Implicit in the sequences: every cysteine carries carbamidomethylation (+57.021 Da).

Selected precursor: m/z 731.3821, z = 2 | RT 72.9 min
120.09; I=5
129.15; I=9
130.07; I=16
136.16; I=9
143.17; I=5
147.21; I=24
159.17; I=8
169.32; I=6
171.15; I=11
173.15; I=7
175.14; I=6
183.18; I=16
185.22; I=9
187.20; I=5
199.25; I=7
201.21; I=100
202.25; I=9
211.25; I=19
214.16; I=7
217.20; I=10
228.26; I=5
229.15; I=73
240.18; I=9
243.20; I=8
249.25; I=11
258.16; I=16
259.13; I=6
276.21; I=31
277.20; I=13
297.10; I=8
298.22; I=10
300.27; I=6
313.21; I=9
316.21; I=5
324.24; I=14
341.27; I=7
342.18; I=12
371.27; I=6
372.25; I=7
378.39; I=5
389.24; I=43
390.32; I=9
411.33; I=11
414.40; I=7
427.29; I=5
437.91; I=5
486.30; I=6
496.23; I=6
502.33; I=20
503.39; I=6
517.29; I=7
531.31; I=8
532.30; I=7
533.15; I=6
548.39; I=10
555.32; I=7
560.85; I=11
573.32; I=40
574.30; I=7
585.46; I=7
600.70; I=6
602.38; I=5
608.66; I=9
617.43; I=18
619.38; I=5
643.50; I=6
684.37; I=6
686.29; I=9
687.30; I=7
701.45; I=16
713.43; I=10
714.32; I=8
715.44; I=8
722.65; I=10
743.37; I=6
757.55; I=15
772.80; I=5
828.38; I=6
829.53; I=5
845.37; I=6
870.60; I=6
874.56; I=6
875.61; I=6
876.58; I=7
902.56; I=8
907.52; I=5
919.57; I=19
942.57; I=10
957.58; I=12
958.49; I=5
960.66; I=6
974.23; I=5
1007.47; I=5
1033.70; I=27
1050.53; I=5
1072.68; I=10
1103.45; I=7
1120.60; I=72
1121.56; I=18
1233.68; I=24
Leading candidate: EVLSNW[Dioxidation]QALLEK [0.90]
Chemical formula: C65H104N16O22 | Mass error: -1.0 ppm | Intensity explained: 58% | Precursor neutral mass: 1460.750 Da
Fragment ions:
129.15 y1-H2O+
130.07 y1-NH3+
147.21 y1+
201.21 a2+
211.25 b2-H2O+
229.15 b2+
258.16 y2-H2O+
276.21 y2+
324.24 b3-H2O+
342.18 b3+
371.27 y3-H2O+
372.25 y3-NH3+
389.24 y3+
390.32 y3+ iso1
411.33 b4-H2O+
502.33 y4+
503.39 y4+ iso1
517.29 y8++
555.32 y5-H2O+
560.85 y9++
573.32 y5+
574.30 y5+ iso1
617.43 y10++
684.37 y6-NH3+
701.45 y6+
722.65 precursor-H2O++
743.37 b6-H2O+
919.57 y7+
1033.70 y8+
1120.60 y9+
1121.56 y9+ iso1
1233.68 y10+

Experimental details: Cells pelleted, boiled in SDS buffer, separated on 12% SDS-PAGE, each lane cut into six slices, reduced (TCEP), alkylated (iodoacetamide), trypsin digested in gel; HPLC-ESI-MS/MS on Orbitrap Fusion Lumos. Digest: trypsin. The mass spectrometer used for acquisition was Orbitrap Fusion Lumos. Fragments were measured at unit resolution, so match them within 0.5 m/z.